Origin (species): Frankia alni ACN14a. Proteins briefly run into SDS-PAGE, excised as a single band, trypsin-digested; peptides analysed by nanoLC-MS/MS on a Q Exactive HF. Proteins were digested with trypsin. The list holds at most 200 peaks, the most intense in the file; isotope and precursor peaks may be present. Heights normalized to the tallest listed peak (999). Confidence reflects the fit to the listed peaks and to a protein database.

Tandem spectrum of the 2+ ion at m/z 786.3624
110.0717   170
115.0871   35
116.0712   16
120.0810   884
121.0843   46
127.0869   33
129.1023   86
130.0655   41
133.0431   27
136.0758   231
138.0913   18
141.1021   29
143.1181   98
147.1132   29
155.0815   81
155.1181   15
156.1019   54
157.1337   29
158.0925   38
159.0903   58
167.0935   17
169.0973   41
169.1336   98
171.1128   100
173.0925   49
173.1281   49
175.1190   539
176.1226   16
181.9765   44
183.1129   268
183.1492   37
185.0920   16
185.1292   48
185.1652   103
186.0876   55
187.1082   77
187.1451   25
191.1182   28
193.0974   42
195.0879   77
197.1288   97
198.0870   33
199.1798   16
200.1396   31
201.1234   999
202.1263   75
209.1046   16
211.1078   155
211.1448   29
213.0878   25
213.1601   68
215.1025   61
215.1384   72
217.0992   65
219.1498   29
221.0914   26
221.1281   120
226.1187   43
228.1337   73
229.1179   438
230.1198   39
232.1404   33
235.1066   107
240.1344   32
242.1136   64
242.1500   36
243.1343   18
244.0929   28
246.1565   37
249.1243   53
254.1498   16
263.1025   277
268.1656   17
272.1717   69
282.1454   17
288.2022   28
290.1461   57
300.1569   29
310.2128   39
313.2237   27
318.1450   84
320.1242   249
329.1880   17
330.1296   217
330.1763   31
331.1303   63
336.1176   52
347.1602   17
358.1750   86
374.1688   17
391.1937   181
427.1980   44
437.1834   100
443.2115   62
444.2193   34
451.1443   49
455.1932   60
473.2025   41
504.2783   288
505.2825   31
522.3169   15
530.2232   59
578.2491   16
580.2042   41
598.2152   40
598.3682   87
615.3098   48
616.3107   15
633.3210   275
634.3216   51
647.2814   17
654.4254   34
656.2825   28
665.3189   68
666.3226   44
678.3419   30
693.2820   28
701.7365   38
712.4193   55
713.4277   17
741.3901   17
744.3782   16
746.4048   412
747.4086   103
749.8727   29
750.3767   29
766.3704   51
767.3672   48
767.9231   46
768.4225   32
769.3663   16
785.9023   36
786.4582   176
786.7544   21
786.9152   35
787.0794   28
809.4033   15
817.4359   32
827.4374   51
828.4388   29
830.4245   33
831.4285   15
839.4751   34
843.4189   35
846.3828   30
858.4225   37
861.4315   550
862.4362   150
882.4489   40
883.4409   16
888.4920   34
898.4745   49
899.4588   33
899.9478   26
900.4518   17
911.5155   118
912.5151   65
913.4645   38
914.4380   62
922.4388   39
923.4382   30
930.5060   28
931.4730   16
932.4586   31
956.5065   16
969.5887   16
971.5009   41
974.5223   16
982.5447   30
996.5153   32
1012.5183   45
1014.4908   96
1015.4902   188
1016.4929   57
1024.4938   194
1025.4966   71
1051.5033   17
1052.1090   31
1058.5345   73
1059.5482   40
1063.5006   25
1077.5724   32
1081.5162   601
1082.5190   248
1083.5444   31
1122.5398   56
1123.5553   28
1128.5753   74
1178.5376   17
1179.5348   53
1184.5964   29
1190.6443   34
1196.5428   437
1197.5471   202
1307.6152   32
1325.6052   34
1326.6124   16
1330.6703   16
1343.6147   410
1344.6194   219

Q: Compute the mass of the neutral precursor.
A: 1570.710 Da, where the mass equals 2 times (m/z − 1.00728).

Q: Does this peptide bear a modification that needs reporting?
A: None to report.

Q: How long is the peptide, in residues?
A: A total of 13 residues.

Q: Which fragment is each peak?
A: 175.1190 y1 +R; 290.1461 y2 +D; 391.1937 y3 +T; 504.2783 y4 +L; 633.3210 y5 +E; 746.4048 y6 +L; 861.4315 y7 +D; 1024.4938 y8 +Y; 1081.5162 y9 +G; 1196.5428 y10 +D; 1343.6147 y11 +F; 229.1179 b2 +EV; 158.0925 y1-NH3; 374.1688 y3-NH3; 615.3098 y5-H2O; 843.4189 y7-H2O; 1063.5006 y9-H2O; 1178.5376 y10-H2O; 1325.6052 y11-H2O; 211.1078 b2-H2O; 358.1750 b3-H2O; 473.2025 b4-H2O; 530.2232 b5-H2O; 693.2820 b6-H2O; 201.1234 a2; 187.1451 internal LT-CO; 193.0974 internal GY-CO; 197.1288 internal LT-H2O; 215.1384 internal LT; 221.0914 internal GY; 235.1066 internal FD-CO; 243.1343 internal LE; 263.1025 internal FD; 320.1242 internal FDG; 336.1176 internal DGY; 451.1443 internal DGYD; 120.0810 imm. F; 136.0758 imm. Y; 121.0843 imm. F iso1; 176.1226 y1 iso1; 202.1263 a2 iso1; 230.1198 b2 iso1; 505.2825 y4 iso1; 616.3107 y5-H2O iso1; 634.3216 y5 iso1; 747.4086 y6 iso1; 862.4362 y7 iso1; 1025.4966 y8 iso1; 1082.5190 y9 iso1; 1197.5471 y10 iso1; 1326.6124 y11-H2O iso1; 1344.6194 y11 iso1

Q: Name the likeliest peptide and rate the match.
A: EVFDGYDLELTDR (prob. 99%)